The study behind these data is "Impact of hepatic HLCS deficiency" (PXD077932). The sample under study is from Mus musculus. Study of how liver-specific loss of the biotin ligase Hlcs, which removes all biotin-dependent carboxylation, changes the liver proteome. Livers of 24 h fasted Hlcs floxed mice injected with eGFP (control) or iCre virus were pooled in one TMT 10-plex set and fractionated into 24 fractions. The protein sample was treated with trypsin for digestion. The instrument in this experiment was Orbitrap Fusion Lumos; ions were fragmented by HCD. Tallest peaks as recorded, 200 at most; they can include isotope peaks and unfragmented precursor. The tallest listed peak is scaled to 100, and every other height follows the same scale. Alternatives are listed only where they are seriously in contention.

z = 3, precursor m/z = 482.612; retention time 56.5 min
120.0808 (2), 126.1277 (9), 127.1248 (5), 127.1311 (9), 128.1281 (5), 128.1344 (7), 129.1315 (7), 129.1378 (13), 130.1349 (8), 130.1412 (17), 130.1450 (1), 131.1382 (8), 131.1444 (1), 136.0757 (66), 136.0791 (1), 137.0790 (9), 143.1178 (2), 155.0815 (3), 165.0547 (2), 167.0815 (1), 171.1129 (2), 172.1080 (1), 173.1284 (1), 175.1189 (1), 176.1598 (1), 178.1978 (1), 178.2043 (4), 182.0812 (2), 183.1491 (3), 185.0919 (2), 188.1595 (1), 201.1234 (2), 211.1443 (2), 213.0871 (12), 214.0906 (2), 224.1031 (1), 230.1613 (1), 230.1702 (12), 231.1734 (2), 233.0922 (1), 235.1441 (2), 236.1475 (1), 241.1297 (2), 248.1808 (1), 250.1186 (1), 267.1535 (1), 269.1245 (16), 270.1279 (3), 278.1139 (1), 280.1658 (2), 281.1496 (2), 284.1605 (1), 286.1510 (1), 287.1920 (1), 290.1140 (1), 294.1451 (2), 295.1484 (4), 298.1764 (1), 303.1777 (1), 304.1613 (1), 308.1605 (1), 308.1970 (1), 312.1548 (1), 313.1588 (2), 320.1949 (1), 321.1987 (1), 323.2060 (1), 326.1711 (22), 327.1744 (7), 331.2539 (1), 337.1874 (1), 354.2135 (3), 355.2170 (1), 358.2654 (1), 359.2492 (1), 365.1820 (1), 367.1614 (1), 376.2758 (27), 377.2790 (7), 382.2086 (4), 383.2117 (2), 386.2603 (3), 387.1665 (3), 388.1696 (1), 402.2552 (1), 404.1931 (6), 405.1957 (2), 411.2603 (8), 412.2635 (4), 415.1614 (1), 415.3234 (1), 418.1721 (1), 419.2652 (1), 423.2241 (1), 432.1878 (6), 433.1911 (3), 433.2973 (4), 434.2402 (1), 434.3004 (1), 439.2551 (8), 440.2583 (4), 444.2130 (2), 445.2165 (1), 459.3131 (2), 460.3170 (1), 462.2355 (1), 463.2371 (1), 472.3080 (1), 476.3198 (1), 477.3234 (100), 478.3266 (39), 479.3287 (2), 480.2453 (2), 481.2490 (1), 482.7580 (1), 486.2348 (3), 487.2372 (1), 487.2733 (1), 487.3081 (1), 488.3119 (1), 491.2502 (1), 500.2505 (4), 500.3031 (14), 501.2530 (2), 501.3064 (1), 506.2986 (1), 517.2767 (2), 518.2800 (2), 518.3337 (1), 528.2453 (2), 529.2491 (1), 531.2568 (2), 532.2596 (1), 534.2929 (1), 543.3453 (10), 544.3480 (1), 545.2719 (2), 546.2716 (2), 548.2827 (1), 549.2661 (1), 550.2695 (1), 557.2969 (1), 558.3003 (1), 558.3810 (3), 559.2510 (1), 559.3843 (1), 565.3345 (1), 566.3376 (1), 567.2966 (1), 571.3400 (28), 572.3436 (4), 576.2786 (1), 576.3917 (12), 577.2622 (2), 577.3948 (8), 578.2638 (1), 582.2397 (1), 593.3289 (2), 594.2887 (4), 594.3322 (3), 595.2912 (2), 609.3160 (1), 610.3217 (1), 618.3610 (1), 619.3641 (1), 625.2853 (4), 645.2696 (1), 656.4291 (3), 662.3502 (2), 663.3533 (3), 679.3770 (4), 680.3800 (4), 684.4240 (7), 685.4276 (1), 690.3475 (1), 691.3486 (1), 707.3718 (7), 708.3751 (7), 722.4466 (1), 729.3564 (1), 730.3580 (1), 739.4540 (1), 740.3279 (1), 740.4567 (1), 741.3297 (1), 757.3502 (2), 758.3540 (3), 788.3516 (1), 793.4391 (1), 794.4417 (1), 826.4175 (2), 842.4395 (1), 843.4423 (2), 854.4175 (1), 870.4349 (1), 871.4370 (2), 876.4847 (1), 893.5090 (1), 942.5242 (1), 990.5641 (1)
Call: LPDLPGNYVTK(+229.16) - 99%
Monoisotopic mass: 1444.8129 Da | Protein: Pregnancy zone protein (Pzp, Q61838) | Protein positions: 1323-1333 | Protein's organism: Mus musculus | Observed mass: 1444.814 Da | Order taken from the database: L1-P2, P5-G6
Fragment assignments:
ion	m/z
reporter	126.1277
reporter	127.1248
reporter	127.1311
reporter	128.1281
reporter	128.1344
reporter	129.1315
reporter	129.1378
reporter	130.1349
reporter	130.1412
reporter	130.1450
reporter	131.1382
reporter	131.1444
imm. Y	136.0757
imm. Y M+1	137.0790
int PG	155.0815
int VT-CO	173.1284
a2+	183.1491
int PD-CO	185.0919
int VT	201.1234
b2+	211.1443
int PD	213.0871
int PD M+1	214.0906
y2-H2O++	230.1613
cleaved tag	230.1702
cleaved tag M+1	231.1734
int NY-CO	250.1186
int PGN	269.1245
int PGN M+1	270.1279
int NY	278.1139
a3+	298.1764
b3-H2O+	308.1605
b3+	326.1711
b3+ M+1	327.1744
y1-H2O+	358.2654
y1-NH3+	359.2492
y1+	376.2758
y1+ M+1	377.2790
int LPGN	382.2086
int LPGN M+1	383.2117
a4+	411.2603
a4+ M+1	412.2635
int PDLP	423.2241
int PGNY	432.1878
int PGNY M+1	433.1911
b4+	439.2551
b4+ M+1	440.2583
y2-H2O+	459.3131
y2-H2O+ M+1	460.3170
y2+	477.3234
y2+ M+1	478.3266
y2+ M+2	479.3287
int PDLPG	480.2453
int PDLPG M+1	481.2490
int PGNYV	531.2568
int PGNYV M+1	532.2596
y3-H2O+	558.3810
y3-H2O+ M+1	559.3843
a6+	565.3345
y3+	576.3917
y3+ M+1	577.3948
b6+	593.3289
int PDLPGN	594.2887
int PDLPGN M+1	595.2912
a7+	679.3770
b7-NH3+	690.3475
b7+	707.3718
y4+	739.4540
y4+ M+1	740.4567
a8+	842.4395
b8+	870.4349